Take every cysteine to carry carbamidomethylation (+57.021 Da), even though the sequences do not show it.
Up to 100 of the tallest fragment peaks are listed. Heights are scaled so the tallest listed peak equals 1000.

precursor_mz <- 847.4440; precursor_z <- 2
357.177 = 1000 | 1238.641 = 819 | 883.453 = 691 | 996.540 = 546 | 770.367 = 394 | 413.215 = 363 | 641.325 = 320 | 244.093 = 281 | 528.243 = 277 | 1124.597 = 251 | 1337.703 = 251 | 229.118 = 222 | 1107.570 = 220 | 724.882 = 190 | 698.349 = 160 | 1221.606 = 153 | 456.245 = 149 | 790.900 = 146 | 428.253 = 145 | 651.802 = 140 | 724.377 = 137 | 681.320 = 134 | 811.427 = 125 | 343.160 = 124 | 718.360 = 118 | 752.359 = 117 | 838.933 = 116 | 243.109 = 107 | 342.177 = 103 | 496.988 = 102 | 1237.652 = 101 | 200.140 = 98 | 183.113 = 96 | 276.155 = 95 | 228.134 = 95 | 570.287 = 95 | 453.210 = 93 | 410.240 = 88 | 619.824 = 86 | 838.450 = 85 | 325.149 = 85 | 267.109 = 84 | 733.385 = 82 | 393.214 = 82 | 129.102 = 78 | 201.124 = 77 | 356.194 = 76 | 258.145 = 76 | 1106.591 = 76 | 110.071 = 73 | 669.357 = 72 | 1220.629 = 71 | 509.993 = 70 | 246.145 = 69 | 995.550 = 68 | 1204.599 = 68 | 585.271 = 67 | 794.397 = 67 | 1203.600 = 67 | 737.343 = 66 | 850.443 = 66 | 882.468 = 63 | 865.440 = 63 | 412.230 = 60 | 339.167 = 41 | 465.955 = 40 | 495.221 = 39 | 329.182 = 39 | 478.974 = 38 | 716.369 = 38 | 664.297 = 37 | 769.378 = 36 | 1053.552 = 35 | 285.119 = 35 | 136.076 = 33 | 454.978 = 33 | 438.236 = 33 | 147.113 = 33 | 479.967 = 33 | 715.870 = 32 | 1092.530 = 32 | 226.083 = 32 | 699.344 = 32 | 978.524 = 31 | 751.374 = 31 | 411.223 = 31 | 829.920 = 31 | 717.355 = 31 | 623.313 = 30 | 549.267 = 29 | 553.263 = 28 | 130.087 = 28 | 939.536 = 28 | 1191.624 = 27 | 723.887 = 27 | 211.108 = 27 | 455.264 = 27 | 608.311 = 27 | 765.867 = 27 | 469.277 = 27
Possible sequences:
* IDQVNQLLELDHQ[+0.9840]K (very high)
Modifications: deamidation on Q13; Calculated mass: 1692.8683 Da; Precursor error: +3.1 ppm; Matched intensity: 80%; Protein: COP9 signalosome complex subunit 2 (COPS2, P61201); Residues: 402-415; Organism: Homo sapiens; Residues whose order the peaks leave open: none
Fragment annotation:
ion	m/z
y1	147.113
y2	276.155
y3	413.215
y4	528.243
y5	641.325
y6	770.367
y7	883.453
y8	996.540
y9	1124.597
y10	1238.641
y10++	619.824
y11	1337.703
y11++	669.357
y12++	733.385
y13++	790.900
b2	229.118
b3	357.177
b4	456.245
b5	570.287
b6	698.349
b7	811.427
b9	1053.552
y1-H2O	129.102
y1-NH3	130.087
y2-H2O	258.145
y5-H2O	623.313
y6-H2O	752.359
y7-H2O	865.440
y8-H2O	978.524
y9-H2O	1106.591
y9-NH3	1107.570
y10-H2O	1220.629
y10-NH3	1221.606
y12-H2O++	724.377
b2-H2O	211.108
b3-H2O	339.167
b4-H2O	438.236
b5-NH3	553.263
b6-NH3	681.320
b7-NH3	794.397
b13-NH3++	765.867
a2	201.124
a3	329.182
a4	428.253
p-NH3++	838.933
internal QV-CO	200.140
internal QV	228.134
internal NQ	243.109
internal DQ	244.093
internal HQ[+0.9840]	267.109
internal QVN	342.177
internal DQV	343.160
internal NQL	356.194
internal VNQL	455.264
internal NQLL	469.277
internal ELDH	495.221
immonium H	110.071
y12-H2O++ iso1	724.882

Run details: The sample was obtained from Homo sapiens. Protease used: trypsin. The peptide ions were fragmented by HCD.